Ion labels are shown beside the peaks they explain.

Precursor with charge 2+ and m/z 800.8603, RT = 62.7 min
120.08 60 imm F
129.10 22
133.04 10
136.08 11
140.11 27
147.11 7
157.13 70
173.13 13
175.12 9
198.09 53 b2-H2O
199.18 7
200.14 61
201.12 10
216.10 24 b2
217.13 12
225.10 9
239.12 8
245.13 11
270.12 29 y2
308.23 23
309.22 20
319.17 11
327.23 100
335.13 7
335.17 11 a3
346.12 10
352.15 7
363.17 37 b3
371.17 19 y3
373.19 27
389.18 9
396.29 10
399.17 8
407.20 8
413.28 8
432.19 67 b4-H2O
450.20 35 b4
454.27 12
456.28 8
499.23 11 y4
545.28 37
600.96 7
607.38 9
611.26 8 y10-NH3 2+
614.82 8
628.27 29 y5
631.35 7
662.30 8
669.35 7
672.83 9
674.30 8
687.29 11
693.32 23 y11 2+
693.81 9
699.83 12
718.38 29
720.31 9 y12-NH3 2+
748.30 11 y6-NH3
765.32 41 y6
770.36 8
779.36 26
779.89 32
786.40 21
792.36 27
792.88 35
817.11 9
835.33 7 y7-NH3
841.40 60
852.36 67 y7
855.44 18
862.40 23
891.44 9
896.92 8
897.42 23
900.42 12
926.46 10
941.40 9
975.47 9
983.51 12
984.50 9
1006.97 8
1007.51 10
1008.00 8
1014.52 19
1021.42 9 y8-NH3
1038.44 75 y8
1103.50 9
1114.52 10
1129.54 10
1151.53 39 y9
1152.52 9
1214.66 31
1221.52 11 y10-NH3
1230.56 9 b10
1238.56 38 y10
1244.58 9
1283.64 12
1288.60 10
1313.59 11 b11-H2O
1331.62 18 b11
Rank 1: [+43.0058]-TAFSLWSHEQTHN 0.99
PTMs: carbamylation on the N-terminus; Chemical formula: C70H97N21O23; Calculated monoisotopic mass: 1599.7066 Da; Share of listed intensity explained: 38%; Protein match: Zinc finger and BTB domain-containing protein 21 (ZBTB21, Q9ULJ3); Location: 1054-1066; Order not shown by the fragments: T1-A2, H12-N13

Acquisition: organism=Homo sapiens. Sample details: strain: U2OS; treatment: hydroxyurea; time: 2 h; extract: His10-SUMO-2 conjugate purification (denaturing). Method used for fragmentation: HCD.